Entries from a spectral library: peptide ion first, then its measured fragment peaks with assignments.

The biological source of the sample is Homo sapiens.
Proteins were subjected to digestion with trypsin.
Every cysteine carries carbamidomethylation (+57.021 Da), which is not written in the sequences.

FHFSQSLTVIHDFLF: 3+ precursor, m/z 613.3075
(268.1031 : 0.16)
(285.1311 : 0.37) b2
(285.6285 : 0.21)
(291.2085 : 0.16)
(324.1416 : 0.22)
(327.6356 : 0.18)
(331.1511 : 0.17)
(370.1980 : 0.18)
(400.1591 : 0.43) internal HDF
(409.5541 : 0.18)
(430.1018 : 0.20)
(432.2038 : 0.50) b3
(439.2277 : 0.17)
(440.1306 : 0.17)
(465.5688 : 0.18)
(465.8922 : 0.20)
(466.7234 : 0.24)
(467.2415 : 0.18)
(475.2215 : 0.35)
(483.2031 : 0.20)
(500.2299 : 0.22)
(500.2546 : 0.16)
(502.8440 : 0.24)
(505.2592 : 0.21)
(505.5837 : 0.28)
(513.9799 : 0.16)
(532.3217 : 0.30)
(570.7385 : 0.19)
(592.2477 : 0.17)
(598.3362 : 0.17)
(607.3097 : 0.18) parent-H2O+++
(609.7962 : 0.19)
(615.3204 : 0.22)
(629.3209 : 0.17)
(633.8044 : 0.21)
(647.2899 : 0.33) b5
(647.3057 : 0.22)
(648.2454 : 0.21)
(649.3222 : 0.22) b11++
(673.5934 : 0.31)
(678.3152 : 0.24) y5
(680.2336 : 0.16)
(706.8478 : 0.55) b12++
(707.3431 : 0.68) b12++ isotope
(708.0057 : 0.19)
(716.3016 : 0.18)
(716.3164 : 0.19) b6-H2O
(721.4961 : 0.30)
(724.3080 : 0.17)
(734.3132 : 0.49)
(734.3278 : 0.36) b6
(736.3589 : 0.20)
(740.8560 : 0.18)
(771.3682 : 0.31) b13-H2O++
(780.3802 : 1.00) b13++
(792.4158 : 0.27)
(823.4319 : 0.34)
(836.9119 : 0.34)
(836.9302 : 0.33) b14++
(837.4405 : 0.48)
(991.5200 : 1.00) y8
(1047.5173 : 0.21) b9
(1160.5752 : 0.19)
(1276.6327 : 0.35)
Match confidence: 99%

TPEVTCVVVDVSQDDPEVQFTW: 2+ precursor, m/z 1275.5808
(306.1429 : 0.23) y2
(427.2201 : 0.28) b4
(453.2088 : 0.48) y3
(528.2679 : 0.15) b5
(563.2579 : 0.15) y4-H2O
(581.2628 : 1.00) y4
(582.2757 : 0.18)
(584.2748 : 0.11)
(629.3563 : 0.11)
(642.3032 : 0.14)
(680.3295 : 0.10) y5
(684.2778 : 0.13)
(686.3233 : 0.16)
(689.2899 : 0.11)
(721.2927 : 0.09)
(760.3503 : 0.09)
(787.3617 : 0.32) b7
(809.4055 : 0.09)
(831.3949 : 0.12)
(832.3610 : 0.09)
(882.7218 : 0.09)
(886.4092 : 0.12)
(886.4318 : 0.52) b8
(893.3310 : 0.09)
(899.3596 : 0.09)
(901.3709 : 0.11)
(906.4286 : 0.44) y7
(933.4016 : 0.09)
(936.8505 : 0.10)
(985.3920 : 0.12)
(985.4911 : 0.49) b9
(1021.4502 : 0.20) y8
(1037.4596 : 0.10)
(1050.4661 : 0.09)
(1073.2365 : 0.09)
(1100.5170 : 0.39) b10
(1102.5128 : 0.10)
(1120.8822 : 0.12)
(1123.0010 : 0.41)
(1124.0112 : 0.43)
(1136.4878 : 0.23) y9
(1139.5538 : 0.08)
(1147.4746 : 0.12)
(1173.5427 : 0.21)
(1199.5911 : 0.75) b11
(1257.2603 : 0.10)
(1258.0798 : 0.19)
(1264.5214 : 0.09) y10
(1267.0616 : 0.15)
(1267.0785 : 0.11) parent-NH3++
(1277.5631 : 0.12)
(1277.6155 : 0.15)
(1309.1349 : 0.11)
(1311.5730 : 0.11)
(1351.5695 : 0.43) y11
(1351.6343 : 0.10)
(1352.5507 : 0.12)
(1384.9564 : 0.11)
(1559.7112 : 0.17)
(1565.6641 : 0.11) y13
(1568.6663 : 0.09)
(1644.7401 : 0.10) b15
(1645.7489 : 0.12) b15 isotope
(1646.6920 : 0.14) y14-H2O
Match confidence: 99%